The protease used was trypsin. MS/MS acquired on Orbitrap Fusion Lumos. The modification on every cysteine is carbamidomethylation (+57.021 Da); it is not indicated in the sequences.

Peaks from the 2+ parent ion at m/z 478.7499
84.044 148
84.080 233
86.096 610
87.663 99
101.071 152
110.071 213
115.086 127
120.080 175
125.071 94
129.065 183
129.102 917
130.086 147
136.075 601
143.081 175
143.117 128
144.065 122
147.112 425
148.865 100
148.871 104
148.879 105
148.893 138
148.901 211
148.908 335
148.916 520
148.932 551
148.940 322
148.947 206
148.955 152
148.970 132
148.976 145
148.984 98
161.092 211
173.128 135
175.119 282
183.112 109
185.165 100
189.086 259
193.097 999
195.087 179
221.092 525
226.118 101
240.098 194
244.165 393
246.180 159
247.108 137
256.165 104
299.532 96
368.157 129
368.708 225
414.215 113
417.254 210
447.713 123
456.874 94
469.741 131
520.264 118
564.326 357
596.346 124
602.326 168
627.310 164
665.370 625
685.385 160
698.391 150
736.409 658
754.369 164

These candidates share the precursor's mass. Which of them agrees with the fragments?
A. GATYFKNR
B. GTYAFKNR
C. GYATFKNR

C, which is GYATFKNR. Counting the matched b and y ions gives 4 for A, 3 for B and 7 for C.

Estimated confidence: 98%
Fragment ions: 175.119 y1, 417.254 y3, 564.326 y4, 665.370 y5, 736.409 y6, 368.708 y6^2, 221.092 b2, 193.097 a2, 469.741 precursor-18^2, 84.080 imm(K-17), 120.080 imm(F), 136.075 imm(Y)